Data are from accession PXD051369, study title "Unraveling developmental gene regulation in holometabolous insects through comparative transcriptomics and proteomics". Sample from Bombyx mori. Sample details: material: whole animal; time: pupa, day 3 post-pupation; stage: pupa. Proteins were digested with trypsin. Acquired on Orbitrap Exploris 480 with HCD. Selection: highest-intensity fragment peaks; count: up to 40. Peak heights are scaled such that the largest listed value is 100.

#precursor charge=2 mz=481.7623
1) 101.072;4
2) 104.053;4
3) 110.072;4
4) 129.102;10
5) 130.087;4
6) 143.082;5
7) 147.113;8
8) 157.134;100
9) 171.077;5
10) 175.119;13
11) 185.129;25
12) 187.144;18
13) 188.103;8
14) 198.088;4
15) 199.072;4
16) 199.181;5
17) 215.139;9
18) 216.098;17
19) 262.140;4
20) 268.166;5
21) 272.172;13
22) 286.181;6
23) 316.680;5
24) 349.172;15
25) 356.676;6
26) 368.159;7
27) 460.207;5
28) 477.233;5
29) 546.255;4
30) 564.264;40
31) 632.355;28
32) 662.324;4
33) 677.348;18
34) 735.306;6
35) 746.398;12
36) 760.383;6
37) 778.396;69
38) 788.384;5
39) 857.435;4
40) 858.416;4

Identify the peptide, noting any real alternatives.
AITLSQSDK
Estimated confidence: 99%

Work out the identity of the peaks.
147.11 = y1 | 262.14 = y2 | 349.17 = y3 | 477.23 = y4 | 564.26 = y5 | 677.35 = y6 | 778.40 = y7 | 185.13 = b2 | 286.18 = b3 | 129.10 = y1-H2O | 130.09 = y1-NH3 | 460.21 = y4-NH3 | 546.26 = y5-H2O | 760.38 = y7-H2O | 268.17 = b3-H2O | 157.13 = a2 | 187.14 = int IT-CO | 188.10 = int SQ-CO | 198.09 = int SQ-H2O | 215.14 = int IT | 216.10 = int SQ | 101.07 = imm(Q)